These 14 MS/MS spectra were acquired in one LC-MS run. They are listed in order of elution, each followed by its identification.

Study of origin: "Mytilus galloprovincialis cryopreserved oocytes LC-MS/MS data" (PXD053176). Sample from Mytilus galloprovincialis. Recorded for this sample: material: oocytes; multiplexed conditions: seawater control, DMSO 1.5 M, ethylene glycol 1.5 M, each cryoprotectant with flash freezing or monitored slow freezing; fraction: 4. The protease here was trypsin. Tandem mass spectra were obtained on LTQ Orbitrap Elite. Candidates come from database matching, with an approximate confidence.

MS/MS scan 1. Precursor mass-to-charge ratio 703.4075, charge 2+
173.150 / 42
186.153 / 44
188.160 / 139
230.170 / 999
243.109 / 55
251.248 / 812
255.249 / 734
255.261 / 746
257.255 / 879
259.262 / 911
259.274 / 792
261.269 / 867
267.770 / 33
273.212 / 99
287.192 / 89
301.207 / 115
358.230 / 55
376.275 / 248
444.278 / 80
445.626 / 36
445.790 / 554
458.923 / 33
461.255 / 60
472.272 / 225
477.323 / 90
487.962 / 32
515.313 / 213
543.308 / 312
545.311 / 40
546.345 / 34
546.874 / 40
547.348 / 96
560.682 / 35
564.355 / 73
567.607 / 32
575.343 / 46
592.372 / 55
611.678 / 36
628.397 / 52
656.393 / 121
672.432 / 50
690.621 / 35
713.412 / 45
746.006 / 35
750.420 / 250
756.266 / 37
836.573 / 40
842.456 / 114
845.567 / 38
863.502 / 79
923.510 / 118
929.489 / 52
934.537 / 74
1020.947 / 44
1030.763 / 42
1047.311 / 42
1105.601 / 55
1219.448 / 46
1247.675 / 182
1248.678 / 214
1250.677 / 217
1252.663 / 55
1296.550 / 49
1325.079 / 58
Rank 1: [+229.1629]-AGNAIGESTK[+229.1629], 99%
Fragment matches:
mz,ion
230.17,cleaved tag
273.21,a(1)
301.21,b(1)
358.23,b(2)
376.28,y(1)
444.28,a(3)
472.27,b(3)
477.32,y(2)
515.31,a(4)
543.31,b(4)
546.35,y(3)-H2O
564.36,y(3)
628.40,a(5)
656.39,b(5)
713.41,b(6)
750.42,y(5)
842.46,b(7)
863.50,y(6)
929.49,b(8)
934.54,y(7)
1105.60,y(9)

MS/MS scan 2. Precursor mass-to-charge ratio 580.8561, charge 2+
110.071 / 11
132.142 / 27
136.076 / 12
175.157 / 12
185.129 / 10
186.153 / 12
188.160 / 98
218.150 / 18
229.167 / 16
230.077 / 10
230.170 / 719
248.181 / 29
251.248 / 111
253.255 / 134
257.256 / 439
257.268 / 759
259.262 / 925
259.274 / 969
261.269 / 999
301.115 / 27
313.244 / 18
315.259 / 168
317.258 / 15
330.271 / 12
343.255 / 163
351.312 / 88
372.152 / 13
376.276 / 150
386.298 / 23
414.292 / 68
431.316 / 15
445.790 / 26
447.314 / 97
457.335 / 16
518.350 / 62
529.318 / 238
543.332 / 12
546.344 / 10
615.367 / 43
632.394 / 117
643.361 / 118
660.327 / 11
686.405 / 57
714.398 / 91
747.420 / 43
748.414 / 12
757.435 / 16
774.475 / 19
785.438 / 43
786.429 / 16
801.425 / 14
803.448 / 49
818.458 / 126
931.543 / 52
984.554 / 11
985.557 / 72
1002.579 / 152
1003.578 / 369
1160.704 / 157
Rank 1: [+229.1629]-LADNAAK[+229.1629], 99%
Fragment matches:
mz,ion
230.17,cleaved tag
315.26,a(1)
343.26,b(1)
376.28,y(1)
386.30,a(2)
414.29,b(2)
447.31,y(2)
518.35,y(3)
529.32,b(3)
615.37,y(4)-NH3
632.39,y(4)
643.36,b(4)
686.41,a(5)
714.40,b(5)
747.42,y(5)
785.44,b(6)
801.43,y(6)-NH3
818.46,y(6)
1160.70,prec

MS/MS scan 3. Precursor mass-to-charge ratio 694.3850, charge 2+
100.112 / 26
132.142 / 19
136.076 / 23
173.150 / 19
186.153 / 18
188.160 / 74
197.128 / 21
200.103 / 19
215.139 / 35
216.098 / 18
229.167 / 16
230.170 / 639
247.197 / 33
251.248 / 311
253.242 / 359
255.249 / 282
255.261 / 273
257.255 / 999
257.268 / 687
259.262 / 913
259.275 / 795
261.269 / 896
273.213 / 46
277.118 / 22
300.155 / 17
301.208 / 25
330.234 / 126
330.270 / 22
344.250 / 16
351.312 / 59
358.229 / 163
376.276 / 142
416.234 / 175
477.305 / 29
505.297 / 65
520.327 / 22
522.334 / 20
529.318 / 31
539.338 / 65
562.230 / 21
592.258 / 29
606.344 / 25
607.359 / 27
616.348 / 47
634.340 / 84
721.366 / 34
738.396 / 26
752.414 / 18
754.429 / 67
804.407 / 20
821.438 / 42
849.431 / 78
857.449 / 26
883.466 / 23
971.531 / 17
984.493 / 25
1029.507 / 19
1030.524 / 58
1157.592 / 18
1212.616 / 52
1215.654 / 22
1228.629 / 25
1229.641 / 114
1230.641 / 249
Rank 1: [+229.1629]-QFESQYK[+229.1629], 90%
Fragment matches:
mz,ion
136.08,immonium Y
230.17,cleaved tag
330.23,a(1)
358.23,b(1)
376.28,y(1)
477.31,a(2)
505.30,b(2)
539.34,y(2)
606.34,a(3)
634.34,b(3)
721.37,b(4)
754.43,y(4)
821.44,a(5)
849.43,b(5)
883.47,y(5)

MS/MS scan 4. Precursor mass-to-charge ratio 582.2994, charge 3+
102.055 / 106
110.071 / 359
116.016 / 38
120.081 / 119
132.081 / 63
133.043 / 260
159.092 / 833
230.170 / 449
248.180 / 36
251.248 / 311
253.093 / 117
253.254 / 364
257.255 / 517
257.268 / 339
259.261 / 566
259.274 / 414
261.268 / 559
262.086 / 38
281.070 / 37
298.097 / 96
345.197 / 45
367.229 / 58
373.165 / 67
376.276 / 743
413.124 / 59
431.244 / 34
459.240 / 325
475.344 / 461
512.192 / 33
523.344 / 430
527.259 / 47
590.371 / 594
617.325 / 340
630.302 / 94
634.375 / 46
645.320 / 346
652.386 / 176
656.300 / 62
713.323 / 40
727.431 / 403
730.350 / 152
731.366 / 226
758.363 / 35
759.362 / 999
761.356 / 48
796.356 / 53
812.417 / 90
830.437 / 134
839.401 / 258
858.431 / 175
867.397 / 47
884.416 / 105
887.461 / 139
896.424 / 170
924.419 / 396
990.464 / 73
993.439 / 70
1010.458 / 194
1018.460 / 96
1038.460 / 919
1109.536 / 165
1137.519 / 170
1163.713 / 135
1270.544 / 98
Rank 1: [+229.1629]-DGGWNVC[+57.0215]HDVK[+229.1629], 99%
Fragment matches:
mz,ion
110.07,immonium H
133.04,immonium C(cam)
159.09,immonium W
230.17,cleaved tag
345.20,b(1)
376.28,y(1)
413.12,internal C[+57.0215]HD
431.24,a(3)
459.24,b(3)
475.34,y(2)
512.19,internal VC[+57.0215]HD
590.37,y(3)
617.33,a(4)
645.32,b(4)
727.43,y(4)
731.37,a(5)
759.36,b(5)
830.44,a(6)
858.43,b(6)
887.46,y(5)
990.46,a(7)
1018.46,b(7)
1137.52,b(8)-H2O
1270.54,b(9)

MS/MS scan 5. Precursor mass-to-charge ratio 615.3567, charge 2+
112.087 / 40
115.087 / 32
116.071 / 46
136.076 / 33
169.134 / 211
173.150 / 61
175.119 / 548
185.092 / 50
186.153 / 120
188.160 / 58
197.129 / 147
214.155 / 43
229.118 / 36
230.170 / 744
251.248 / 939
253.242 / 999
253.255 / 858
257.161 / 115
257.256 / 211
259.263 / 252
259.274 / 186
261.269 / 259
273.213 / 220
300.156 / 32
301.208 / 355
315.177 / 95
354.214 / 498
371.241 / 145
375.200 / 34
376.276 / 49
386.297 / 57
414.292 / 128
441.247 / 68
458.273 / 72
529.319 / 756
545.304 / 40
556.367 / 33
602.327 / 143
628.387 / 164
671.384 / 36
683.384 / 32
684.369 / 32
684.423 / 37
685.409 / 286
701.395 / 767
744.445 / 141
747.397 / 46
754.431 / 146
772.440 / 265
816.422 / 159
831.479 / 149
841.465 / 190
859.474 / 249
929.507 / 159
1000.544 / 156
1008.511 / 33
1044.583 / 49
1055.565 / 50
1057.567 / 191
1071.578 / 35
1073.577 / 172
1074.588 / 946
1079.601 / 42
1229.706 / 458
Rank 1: [+229.1629]-ALDVGSSPVR, 99%
Fragment matches:
mz,ion
112.09,immonium R-NH3
169.13,internal PV-CO
175.12,y(1)
185.09,internal SP
197.13,internal PV
229.12,internal LD
230.17,cleaved tag
257.16,y(2)-NH3
273.21,a(1)
301.21,b(1)
354.21,y(3)-NH3
371.24,y(3)
386.30,a(2)
414.29,b(2)
441.25,y(4)-NH3
458.27,y(4)
529.32,b(3)
545.30,y(5)
602.33,y(6)
628.39,b(4)
683.38,y(7)-H2O
684.37,y(7)-NH3
685.41,b(5)
701.40,y(7)
744.45,a(6)
754.43,b(6)-H2O
772.44,b(6)
816.42,y(8)
831.48,a(7)
841.47,b(7)-H2O
859.47,b(7)
929.51,y(9)
1229.71,prec

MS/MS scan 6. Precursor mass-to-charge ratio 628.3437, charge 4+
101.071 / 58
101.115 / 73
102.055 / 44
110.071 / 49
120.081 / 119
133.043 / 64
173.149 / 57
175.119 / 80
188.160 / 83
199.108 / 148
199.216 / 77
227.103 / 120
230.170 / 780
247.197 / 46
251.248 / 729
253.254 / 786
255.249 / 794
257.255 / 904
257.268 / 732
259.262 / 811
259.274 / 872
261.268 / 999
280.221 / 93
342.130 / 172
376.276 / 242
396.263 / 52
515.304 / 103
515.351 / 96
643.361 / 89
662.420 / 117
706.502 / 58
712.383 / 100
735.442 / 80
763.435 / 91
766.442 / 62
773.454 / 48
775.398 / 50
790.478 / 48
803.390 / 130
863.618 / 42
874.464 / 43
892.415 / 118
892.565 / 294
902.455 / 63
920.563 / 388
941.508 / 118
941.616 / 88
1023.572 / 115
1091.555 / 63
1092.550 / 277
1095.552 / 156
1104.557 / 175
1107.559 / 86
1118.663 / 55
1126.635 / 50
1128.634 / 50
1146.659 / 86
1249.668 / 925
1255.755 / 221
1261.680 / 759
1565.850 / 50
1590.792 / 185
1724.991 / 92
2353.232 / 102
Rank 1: [+229.1629]-K[+229.1629]FGEPEDPESEQFRK[+229.1629], 90%
Fragment matches:
mz,ion
101.07,immonium Q
102.06,immonium E
120.08,immonium F
230.17,cleaved tag
342.13,internal PED
376.28,y(1)
396.26,b(3)^2+
515.35,y(2)-NH3
662.42,y(3)-NH3
706.50,a(2)
790.48,y(4)-NH3
892.57,a(4)
920.56,b(4)
1023.57,y(6)
1118.66,a(6)
1128.63,b(6)-H2O
1146.66,b(6)
1249.67,y(8)
1261.68,b(7)
1590.79,y(11)

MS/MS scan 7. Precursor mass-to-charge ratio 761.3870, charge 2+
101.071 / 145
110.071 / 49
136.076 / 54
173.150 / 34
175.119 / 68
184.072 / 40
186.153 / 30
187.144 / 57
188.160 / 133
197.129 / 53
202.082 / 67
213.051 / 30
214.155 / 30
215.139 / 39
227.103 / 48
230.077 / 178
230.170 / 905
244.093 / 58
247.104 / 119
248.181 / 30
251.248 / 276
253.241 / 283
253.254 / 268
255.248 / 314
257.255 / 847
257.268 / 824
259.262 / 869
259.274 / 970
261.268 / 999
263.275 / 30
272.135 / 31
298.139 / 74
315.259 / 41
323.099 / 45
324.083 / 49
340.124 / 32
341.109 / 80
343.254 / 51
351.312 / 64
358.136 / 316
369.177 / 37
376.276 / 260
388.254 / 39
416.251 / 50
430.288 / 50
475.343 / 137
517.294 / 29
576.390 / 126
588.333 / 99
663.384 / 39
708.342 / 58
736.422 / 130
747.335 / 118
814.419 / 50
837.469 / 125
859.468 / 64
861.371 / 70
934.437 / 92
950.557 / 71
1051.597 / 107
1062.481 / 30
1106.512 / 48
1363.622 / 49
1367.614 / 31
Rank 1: [+229.1629]-WTAPEAANYNR, 90%
Fragment matches:
mz,ion
136.08,immonium Y
175.12,y(1)
230.17,cleaved tag
272.14,y(2)-NH3
388.25,a(1)
416.25,b(1)
517.29,b(2)
588.33,b(3)
708.34,y(6)
814.42,b(5)
934.44,y(8)
1106.51,y(10)

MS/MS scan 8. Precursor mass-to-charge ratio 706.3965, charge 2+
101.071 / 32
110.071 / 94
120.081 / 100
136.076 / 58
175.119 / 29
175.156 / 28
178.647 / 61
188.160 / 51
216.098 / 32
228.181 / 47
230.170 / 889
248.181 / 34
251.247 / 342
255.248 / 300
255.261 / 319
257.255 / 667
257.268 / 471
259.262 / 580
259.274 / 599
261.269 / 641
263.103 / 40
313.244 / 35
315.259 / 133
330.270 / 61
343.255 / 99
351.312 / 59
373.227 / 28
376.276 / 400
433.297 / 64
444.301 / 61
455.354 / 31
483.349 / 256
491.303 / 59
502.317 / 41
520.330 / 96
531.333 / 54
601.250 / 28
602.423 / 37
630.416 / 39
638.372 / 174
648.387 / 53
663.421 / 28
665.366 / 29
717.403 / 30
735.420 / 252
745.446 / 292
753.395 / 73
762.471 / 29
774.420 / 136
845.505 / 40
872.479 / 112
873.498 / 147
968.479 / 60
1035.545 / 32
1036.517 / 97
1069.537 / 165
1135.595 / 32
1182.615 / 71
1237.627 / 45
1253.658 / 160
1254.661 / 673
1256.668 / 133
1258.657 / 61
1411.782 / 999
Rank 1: [+229.1629]-ITSQDFDK[+229.1629], 90%
Fragment matches:
mz,ion
101.07,immonium Q
120.08,immonium F
230.17,cleaved tag
315.26,a(1)
343.26,b(1)
376.28,y(1)
444.30,b(2)
491.30,y(2)
531.33,b(3)
638.37,y(3)
753.40,y(4)
774.42,b(5)
968.48,y(6)
1036.52,b(7)
1069.54,y(7)
1411.78,prec

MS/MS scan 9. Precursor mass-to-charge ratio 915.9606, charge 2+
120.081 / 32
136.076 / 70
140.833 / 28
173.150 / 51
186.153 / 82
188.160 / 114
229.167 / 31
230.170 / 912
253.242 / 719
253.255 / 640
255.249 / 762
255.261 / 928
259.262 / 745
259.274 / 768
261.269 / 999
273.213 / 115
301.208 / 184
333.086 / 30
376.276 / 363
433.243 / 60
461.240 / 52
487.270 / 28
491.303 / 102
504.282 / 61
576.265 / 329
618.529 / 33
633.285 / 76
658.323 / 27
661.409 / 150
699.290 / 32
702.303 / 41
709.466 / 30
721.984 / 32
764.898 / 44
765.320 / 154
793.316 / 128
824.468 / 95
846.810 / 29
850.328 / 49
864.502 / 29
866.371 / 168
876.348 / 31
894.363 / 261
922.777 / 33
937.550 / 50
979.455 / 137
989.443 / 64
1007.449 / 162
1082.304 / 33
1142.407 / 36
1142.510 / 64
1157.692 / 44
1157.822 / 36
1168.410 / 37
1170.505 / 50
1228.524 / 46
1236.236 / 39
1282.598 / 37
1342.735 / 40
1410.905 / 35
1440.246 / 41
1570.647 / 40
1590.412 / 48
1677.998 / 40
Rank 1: [+229.1629]-AC[+57.0215]DGC[+57.0215]TLYGIDK[+229.1629], 99%
Fragment matches:
mz,ion
136.08,immonium Y
230.17,cleaved tag
273.21,a(1)
301.21,b(1)
333.09,internal C[+57.0215]DG
376.28,y(1)
433.24,a(2)
461.24,b(2)
491.30,y(2)
576.27,b(3)
633.29,b(4)
661.41,y(4)
765.32,a(5)
793.32,b(5)
824.47,y(5)
866.37,a(6)
876.35,b(6)-H2O
894.36,b(6)
937.55,y(6)
979.46,a(7)
989.44,b(7)-H2O
1007.45,b(7)
1142.51,a(8)
1170.51,b(8)

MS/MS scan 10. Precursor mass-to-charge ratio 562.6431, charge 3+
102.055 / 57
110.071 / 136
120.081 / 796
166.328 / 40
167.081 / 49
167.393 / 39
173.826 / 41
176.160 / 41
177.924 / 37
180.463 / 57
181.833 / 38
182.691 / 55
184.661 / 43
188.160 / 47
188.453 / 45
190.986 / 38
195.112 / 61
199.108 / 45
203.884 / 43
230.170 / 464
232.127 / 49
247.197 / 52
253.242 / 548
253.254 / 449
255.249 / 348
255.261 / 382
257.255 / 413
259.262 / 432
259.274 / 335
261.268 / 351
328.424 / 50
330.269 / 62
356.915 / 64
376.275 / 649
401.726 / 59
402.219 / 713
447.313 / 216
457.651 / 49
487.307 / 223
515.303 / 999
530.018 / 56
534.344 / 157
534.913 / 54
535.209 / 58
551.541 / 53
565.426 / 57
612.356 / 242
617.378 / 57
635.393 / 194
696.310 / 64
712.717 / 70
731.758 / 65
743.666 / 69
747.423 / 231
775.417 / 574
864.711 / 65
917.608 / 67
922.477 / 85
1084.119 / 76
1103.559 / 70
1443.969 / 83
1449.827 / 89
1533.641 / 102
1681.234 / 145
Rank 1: [+229.1629]-GDIPYFETSAK[+229.1629], 99%
Fragment matches:
mz,ion
102.06,immonium E
120.08,immonium F
230.17,cleaved tag
376.28,y(1)
402.22,b(2)
447.31,y(2)
487.31,a(3)
515.30,b(3)
534.34,y(3)
612.36,b(4)
617.38,y(4)-H2O
635.39,y(4)
747.42,a(5)
775.42,b(5)

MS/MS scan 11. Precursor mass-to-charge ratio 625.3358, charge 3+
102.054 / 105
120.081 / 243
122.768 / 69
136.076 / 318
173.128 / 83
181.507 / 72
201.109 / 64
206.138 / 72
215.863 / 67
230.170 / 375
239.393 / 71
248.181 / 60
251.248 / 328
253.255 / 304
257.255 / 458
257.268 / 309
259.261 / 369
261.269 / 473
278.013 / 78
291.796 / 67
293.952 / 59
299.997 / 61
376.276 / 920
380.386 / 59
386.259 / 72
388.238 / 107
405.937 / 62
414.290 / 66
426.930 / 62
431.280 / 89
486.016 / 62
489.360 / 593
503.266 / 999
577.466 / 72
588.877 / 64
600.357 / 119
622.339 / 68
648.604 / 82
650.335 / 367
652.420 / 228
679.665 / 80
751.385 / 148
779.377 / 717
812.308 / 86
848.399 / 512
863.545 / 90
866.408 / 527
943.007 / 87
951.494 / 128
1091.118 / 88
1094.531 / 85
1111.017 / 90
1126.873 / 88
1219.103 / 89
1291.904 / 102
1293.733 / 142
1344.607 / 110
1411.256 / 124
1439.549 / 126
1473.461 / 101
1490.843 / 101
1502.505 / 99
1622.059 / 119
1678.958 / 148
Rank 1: [+229.1629]-TGDFESLNEYLK[+229.1629], 99%
Fragment matches:
mz,ion
102.05,immonium E
120.08,immonium F
136.08,immonium Y
230.17,cleaved tag
376.28,y(1)
388.24,b(2)
489.36,y(2)
503.27,b(3)
622.34,a(4)
650.34,b(4)
652.42,y(3)
751.39,a(5)
779.38,b(5)
848.40,b(6)-H2O
866.41,b(6)

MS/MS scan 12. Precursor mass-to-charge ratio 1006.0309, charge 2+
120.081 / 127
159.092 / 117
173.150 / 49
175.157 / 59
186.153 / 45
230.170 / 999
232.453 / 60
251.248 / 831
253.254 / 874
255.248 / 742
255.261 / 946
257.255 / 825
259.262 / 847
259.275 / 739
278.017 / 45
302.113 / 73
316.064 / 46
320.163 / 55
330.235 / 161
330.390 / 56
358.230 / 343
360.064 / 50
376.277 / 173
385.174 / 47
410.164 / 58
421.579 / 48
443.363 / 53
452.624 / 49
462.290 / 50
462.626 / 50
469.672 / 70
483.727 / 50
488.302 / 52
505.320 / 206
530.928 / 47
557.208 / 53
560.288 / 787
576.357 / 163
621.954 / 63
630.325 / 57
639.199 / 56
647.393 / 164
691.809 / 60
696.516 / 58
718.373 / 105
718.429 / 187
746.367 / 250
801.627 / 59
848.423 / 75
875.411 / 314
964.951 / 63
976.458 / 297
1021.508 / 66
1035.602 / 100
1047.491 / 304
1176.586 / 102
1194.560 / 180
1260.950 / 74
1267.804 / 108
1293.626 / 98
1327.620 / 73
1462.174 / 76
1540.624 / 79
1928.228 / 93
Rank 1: [+229.1629]-QSDWETAFVAAAEK[+229.1629], 99%
Fragment matches:
mz,ion
120.08,immonium F
159.09,immonium W
230.17,cleaved tag
320.16,internal TAF
330.24,a(1)
358.23,b(1)
376.28,y(1)
505.32,y(2)
560.29,b(3)
576.36,y(3)
647.39,y(4)
718.37,a(4)
718.43,y(5)
746.37,b(4)
875.41,b(5)
976.46,b(6)
1035.60,y(8)
1047.49,b(7)
1194.56,b(8)
1293.63,b(9)

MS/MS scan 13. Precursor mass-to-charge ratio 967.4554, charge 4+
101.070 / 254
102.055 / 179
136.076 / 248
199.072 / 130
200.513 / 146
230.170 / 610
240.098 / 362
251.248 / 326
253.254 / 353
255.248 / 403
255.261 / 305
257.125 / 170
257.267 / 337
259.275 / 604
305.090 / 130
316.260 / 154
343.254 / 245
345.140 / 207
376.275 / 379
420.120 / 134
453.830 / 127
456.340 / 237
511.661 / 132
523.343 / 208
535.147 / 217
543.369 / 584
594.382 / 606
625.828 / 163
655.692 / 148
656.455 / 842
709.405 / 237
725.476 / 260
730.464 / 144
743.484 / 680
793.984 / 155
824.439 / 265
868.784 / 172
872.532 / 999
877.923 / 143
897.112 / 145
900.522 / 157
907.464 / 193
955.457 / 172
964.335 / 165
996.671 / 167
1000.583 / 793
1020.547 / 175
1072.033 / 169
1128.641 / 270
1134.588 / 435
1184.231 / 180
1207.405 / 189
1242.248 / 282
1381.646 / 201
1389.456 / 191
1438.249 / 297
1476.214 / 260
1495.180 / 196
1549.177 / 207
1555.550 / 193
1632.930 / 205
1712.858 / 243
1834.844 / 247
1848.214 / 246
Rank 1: [+229.1629]-LLSLSEQQLVDC[+57.0215]SGDYGNEGC[+57.0215]NGGLM[+15.9949]DDAFK[+229.1629], 90%
Fragment matches:
mz,ion
101.07,immonium Q
102.06,immonium E
136.08,immonium Y
230.17,cleaved tag
305.09,internal C[+57.0215]SG
343.25,b(1)
345.14,internal SEQ
376.28,y(1)
420.12,internal DC[+57.0215]SG
456.34,b(2)
523.34,y(2)
543.37,b(3)
594.38,y(3)
656.46,b(4)
709.41,y(4)
725.48,b(5)-H2O
743.48,b(5)
824.44,y(5)
872.53,b(6)
1000.58,b(7)
1128.64,b(8)

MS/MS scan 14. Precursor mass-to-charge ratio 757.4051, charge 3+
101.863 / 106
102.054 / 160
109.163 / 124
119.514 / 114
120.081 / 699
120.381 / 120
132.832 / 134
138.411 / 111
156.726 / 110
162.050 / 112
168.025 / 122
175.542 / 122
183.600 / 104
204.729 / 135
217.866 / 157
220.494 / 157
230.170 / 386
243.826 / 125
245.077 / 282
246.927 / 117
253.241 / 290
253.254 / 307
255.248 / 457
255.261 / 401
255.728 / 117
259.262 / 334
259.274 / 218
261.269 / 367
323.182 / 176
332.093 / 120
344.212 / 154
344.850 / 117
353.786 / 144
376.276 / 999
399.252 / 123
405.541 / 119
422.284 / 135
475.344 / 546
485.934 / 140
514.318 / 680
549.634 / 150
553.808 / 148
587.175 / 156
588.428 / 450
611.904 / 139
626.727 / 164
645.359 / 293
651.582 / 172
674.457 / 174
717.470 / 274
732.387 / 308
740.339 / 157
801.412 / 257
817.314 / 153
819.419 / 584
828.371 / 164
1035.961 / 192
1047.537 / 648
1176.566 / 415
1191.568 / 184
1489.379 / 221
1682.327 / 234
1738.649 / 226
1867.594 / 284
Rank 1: [+229.1629]-NLGMSSLDEFETELVK[+229.1629], 99%
Fragment matches:
mz,ion
102.05,immonium E
120.08,immonium F
230.17,cleaved tag
245.08,internal DE
344.21,b(1)
376.28,y(1)
475.34,y(2)
514.32,b(3)
588.43,y(3)
645.36,b(4)
717.47,y(4)
732.39,b(5)
801.41,b(6)-H2O
819.42,b(6)
1047.54,b(8)
1176.57,b(9)